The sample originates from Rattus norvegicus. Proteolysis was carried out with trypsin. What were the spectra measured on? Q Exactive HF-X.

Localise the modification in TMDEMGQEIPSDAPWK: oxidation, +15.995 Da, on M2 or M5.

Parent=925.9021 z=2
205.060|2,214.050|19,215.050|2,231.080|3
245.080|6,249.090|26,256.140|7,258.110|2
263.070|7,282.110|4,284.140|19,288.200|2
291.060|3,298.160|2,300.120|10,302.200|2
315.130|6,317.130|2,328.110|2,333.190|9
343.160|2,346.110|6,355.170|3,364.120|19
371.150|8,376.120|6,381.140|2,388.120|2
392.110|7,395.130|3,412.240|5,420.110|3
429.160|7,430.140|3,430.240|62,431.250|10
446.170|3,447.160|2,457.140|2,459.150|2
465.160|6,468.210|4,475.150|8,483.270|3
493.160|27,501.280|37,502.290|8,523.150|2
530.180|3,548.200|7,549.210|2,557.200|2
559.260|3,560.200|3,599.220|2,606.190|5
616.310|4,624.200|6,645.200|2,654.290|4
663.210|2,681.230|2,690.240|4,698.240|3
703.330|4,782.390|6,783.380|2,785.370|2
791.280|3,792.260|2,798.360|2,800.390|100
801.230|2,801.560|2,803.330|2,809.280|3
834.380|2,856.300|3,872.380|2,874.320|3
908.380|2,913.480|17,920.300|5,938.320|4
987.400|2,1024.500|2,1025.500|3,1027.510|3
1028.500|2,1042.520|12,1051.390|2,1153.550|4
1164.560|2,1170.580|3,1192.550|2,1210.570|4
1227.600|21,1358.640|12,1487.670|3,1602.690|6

The site is M2, and the peptide is written TM(+15.99)DEMGQEIPSDAPWK. b2 at 249.090, b3 at 364.120 and b4 at 493.160 can be explained by M2 but not by M5.

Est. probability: 0.99
Identified fragments:
mz,ion
231.080,b2-H2O
249.090,b2
258.110,int. QE
263.070,int. M(+15.99)D
284.140,int. PW
300.120,b3-CH4SO
315.130,int. GQE
317.130,int. MGQ
333.190,y2
346.110,b3-H2O
364.120,b3
376.120,int. DEM
392.110,int. M(+15.99)DE
429.160,b4-CH4SO
430.240,y3
446.170,int. EMGQ
468.210,int. PSDAP
475.150,b4-H2O
483.270,y4-H2O
493.160,b4
501.280,y4
523.150,int. M(+15.99)DEM
560.200,b5-CH4SO
606.190,b5-H2O
616.310,y5
624.200,b5
654.290,int. PSDAPW
663.210,b6-H2O
681.230,b6
703.330,y6
782.390,y7-H2O
783.380,y7-NH3
791.280,b7-H2O
792.260,b7-NH3
800.390,y7
809.280,b7
874.320,b8-CH4SO
913.480,y8
920.300,b8-H2O
938.320,b8
1024.500,y9-H2O
1025.500,y9-NH3
1042.520,y9
1051.390,b9
1153.550,y10-NH3
1170.580,y10
1210.570,y11-NH3
1227.600,y11
1358.640,y12
1487.670,y13
1602.690,y14